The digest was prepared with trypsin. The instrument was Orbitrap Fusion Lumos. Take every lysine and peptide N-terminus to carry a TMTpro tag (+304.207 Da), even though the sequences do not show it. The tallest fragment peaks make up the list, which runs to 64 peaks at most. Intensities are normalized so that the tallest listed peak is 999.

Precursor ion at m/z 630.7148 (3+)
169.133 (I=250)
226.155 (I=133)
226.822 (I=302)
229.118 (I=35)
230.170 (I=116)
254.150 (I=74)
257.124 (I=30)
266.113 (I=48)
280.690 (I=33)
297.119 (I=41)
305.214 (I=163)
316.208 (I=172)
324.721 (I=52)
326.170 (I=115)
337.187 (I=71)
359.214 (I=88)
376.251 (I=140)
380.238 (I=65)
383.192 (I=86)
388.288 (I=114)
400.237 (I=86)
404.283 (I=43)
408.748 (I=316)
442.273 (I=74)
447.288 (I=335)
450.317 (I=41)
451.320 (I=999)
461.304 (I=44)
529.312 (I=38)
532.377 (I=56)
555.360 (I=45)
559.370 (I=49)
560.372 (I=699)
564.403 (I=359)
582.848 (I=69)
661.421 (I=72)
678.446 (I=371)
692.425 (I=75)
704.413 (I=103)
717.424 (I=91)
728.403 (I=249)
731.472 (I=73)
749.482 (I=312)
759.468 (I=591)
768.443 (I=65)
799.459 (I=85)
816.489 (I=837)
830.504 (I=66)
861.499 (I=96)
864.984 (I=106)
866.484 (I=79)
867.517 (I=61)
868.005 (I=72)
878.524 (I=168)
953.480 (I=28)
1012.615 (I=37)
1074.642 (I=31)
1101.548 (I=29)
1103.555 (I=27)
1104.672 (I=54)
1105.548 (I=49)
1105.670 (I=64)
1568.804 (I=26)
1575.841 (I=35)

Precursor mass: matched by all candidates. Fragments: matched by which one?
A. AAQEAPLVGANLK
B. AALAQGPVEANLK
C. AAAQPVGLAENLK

Candidate B. Looking at matched b and y ions, we get 6 for A, 12 for B and 7 for C.

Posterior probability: 99%
What each peak is: internal-VE (229.118), internal-GPV (254.150), internal-AQG (257.124), tag ion (305.214), internal-PVE (326.170), b(1) (376.251), internal-GPVE (383.192), b(2) (447.288), y(1) (451.320), y(7)-NH3++ (529.312), a(3) (532.377), b(3) (560.372), y(2) (564.403), y(3)-NH3 (661.421), y(3) (678.446), y(4)-H2O (731.472), y(4) (749.482), b(5) (759.468), b(6)-NH3 (799.459), b(6) (816.489), y(5)-NH3 (861.499), y(5) (878.524), b(8) (1012.615), y(7) (1074.642)